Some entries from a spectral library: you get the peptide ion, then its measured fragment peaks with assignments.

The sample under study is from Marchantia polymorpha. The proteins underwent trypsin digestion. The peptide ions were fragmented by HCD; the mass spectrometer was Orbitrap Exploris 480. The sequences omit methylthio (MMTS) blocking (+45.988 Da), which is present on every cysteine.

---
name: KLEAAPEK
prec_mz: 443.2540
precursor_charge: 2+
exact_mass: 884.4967
peaks:
  129.102: 100  # y1-18
  130.086: 34  # y1-17
  136.076: 30
  147.112: 23  # y1
  175.168: 16
  259.972: 15
  373.207: 48  # y3
  391.378: 19
  412.501: 22
  513.302: 22  # b5
  644.324: 32  # y6
  757.410: 26  # y7
Reliability: 0.99

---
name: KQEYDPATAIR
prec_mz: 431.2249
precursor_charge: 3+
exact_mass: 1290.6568
peaks:
  120.081: 3  # b2-18^2
  129.102: 26
  136.076: 37  # Y immonium
  141.102: 8  # PA-28 internal
  145.097: 5  # AT-28 internal
  147.113: 4
  156.113: 3
  157.133: 3  # AI-28 internal
  158.092: 4  # y1-17
  169.097: 6  # PA internal
  173.092: 7  # AT internal
  175.119: 31  # y1
  183.055: 11
  185.092: 4  # b3-17^2
  185.128: 3  # AI internal
  195.112: 2
  196.060: 2
  199.108: 3
  201.123: 8
  216.113: 3
  222.123: 4
  226.118: 4
  239.150: 7  # b2-18
  240.134: 9  # b2-17
  244.108: 2
  252.134: 4
  257.160: 8  # b2
  258.109: 5  # QE internal
  271.176: 11  # y2-17
  279.097: 6  # YD internal
  288.203: 13  # y2
  305.687: 23  # y6-18^2
  314.692: 12  # y6^2
  323.171: 3
  332.649: 4  # b5^2
  342.213: 3  # y3-17
  351.166: 3
  359.240: 27  # y3
  368.192: 4  # b3-18
  369.175: 4  # b3-17
  386.203: 15  # b3
  416.261: 5
  421.172: 4  # QEY internal
  442.276: 3  # y4-18
  443.260: 3  # y4-17
  460.287: 100  # y4
  513.314: 25  # y5-18
  518.185: 5
  521.272: 2  # a4
  531.259: 2  # b4-18
  531.324: 34  # y5
  532.239: 3  # b4-17
  536.198: 5  # QEYD internal
  537.715: 4
  549.266: 13  # b4
  610.367: 28  # y6-18
  618.284: 3
  628.376: 20  # y6
  629.256: 3
  634.340: 5
  646.282: 7  # b5-18
  647.267: 7  # b5-17
  664.293: 94  # b5
  832.380: 5  # b7
Reliability: 0.99

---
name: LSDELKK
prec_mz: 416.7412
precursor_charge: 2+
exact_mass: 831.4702
peaks:
  120.081: 3
  125.107: 4
  129.102: 96  # y1-18
  129.139: 2
  130.086: 20  # y1-17
  147.106: 2
  147.113: 22  # y1
  148.096: 1
  155.118: 4
  157.061: 2
  173.128: 26  # a2
  175.119: 3
  183.112: 2  # b2-18
  197.164: 1
  201.123: 11  # b2
  203.066: 8  # SD internal
  212.103: 12
  216.134: 3
  217.081: 2  # DE-28 internal
  242.186: 15  # LK internal
  243.133: 2  # EL internal
  244.166: 2
  245.076: 12  # DE internal
  257.197: 5  # y2-18
  258.182: 2  # y2-17
  260.197: 6
  272.172: 4
  274.166: 1
  275.207: 22  # y2
  298.139: 2  # b3-18
  312.714: 4
  314.098: 1  # SDE-18 internal
  316.149: 2  # b3
  332.108: 34  # SDE internal
  340.150: 2  # DEL-18 internal
  344.669: 2
  358.160: 7  # DEL internal
  360.200: 7  # y6^2
  370.217: 3
  373.279: 2
  388.291: 10  # y3
  399.213: 2
  407.238: 3
  445.192: 14  # b4
  460.203: 2
  466.339: 4
  484.349: 3
  486.255: 1  # DELK internal
  488.306: 2
  499.323: 5  # y4-18
  517.333: 13  # y4
  527.279: 2
  573.287: 5
  591.295: 3
  593.412: 2
  617.348: 11
  621.406: 2
  632.361: 30  # y5
  684.359: 2
  701.378: 7  # y6-18
  719.308: 2
  719.392: 100  # y6
  719.475: 3
  729.379: 3
Reliability: 0.99

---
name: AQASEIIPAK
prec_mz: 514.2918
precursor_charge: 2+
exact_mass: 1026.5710
peaks:
  129.066: 3
  129.102: 23  # y1-18
  130.086: 7  # y1-17
  136.075: 4
  141.066: 3
  141.102: 5
  147.113: 21  # y1
  155.081: 6
  157.133: 51
  158.092: 10
  166.049: 12
  169.097: 7
  171.076: 5
  172.108: 9  # a2
  175.119: 12
  183.076: 36  # b2-17
  185.128: 21
  186.087: 11
  187.107: 6
  199.071: 3
  200.102: 57  # b2
  200.139: 4  # y2-18
  211.144: 3
  215.139: 4
  217.082: 10
  218.150: 10  # y2
  228.134: 7
  237.123: 10
  257.124: 8
  270.108: 10  # ASE-18 internal
  271.139: 8  # b3
  275.208: 4
  288.118: 15  # ASE internal
  297.192: 6  # y3-18
  299.170: 15
  315.202: 100  # y3
  325.186: 6
  330.165: 12  # SEI internal
  332.108: 4
  361.218: 8
  370.209: 4
  373.207: 6
  383.192: 3
  399.150: 5
  401.202: 20  # ASEI internal
  428.286: 11  # y4
  447.178: 4
  469.768: 5  # y9-18^2
  489.277: 20
  512.234: 4
  541.369: 5  # y5
  549.262: 3
  588.345: 33
  600.305: 3
  659.382: 42
  730.419: 30
  740.406: 6
  757.442: 13  # y7
  763.394: 8
  827.436: 10
  828.483: 23  # y8
  844.461: 54
  939.514: 4  # y9-17
  1005.475: 6
Reliability: 0.99